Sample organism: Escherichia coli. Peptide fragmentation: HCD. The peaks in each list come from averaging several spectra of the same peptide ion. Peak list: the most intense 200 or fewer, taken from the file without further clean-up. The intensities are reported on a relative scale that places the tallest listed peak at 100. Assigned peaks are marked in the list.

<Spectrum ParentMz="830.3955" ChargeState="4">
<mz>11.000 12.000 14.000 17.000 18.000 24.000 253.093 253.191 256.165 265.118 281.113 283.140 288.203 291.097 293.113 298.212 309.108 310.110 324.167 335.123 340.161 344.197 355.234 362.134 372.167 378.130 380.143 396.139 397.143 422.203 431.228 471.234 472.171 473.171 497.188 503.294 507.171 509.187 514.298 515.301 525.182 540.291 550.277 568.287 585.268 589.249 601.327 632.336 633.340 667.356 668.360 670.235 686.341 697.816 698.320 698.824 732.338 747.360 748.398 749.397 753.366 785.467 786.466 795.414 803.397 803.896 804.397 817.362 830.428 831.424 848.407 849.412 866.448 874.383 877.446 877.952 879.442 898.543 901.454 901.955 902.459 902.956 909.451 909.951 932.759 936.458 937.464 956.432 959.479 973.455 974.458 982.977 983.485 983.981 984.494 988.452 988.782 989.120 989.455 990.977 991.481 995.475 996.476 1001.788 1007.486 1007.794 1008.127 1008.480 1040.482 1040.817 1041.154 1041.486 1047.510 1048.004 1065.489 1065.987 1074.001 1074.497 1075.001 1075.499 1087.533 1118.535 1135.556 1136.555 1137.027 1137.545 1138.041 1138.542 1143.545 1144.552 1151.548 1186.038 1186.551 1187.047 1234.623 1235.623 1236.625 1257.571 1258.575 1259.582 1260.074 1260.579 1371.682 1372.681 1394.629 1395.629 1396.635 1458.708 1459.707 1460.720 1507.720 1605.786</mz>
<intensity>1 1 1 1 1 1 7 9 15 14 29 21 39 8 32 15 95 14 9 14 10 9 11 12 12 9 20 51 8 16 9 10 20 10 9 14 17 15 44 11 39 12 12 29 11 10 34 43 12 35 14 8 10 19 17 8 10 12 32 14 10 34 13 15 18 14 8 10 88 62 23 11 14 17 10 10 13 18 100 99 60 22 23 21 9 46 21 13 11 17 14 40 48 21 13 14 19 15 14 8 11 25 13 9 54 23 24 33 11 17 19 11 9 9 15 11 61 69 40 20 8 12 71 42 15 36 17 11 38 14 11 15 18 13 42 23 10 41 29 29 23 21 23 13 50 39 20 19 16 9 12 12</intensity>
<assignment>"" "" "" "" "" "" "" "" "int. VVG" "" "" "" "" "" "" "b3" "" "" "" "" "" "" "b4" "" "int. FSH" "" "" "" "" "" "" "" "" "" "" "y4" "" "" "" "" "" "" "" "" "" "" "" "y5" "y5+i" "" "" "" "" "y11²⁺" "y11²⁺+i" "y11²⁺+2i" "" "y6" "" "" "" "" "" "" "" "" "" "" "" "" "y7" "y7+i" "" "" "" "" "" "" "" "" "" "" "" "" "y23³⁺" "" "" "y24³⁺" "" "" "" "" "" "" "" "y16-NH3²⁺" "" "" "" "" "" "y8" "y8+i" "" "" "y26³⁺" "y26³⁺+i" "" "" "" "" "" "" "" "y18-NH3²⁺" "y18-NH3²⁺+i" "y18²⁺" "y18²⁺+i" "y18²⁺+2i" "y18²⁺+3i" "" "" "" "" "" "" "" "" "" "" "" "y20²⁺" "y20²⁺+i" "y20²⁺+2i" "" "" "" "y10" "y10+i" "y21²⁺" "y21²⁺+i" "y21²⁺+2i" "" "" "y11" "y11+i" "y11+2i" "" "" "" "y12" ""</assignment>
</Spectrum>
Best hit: VVVGPAN(deam)YFSHPGSFNHLHDFFTDEQLSR [high, 99%]
PTMs: deamidation on N7 | Chemical formula: C152H212N40O45 | Calculated monoisotopic mass: 3317.5530 Da | Residues the ladder does not order: N7-Y8, S10-H11, P12-H17, D20-F21, Q26-R29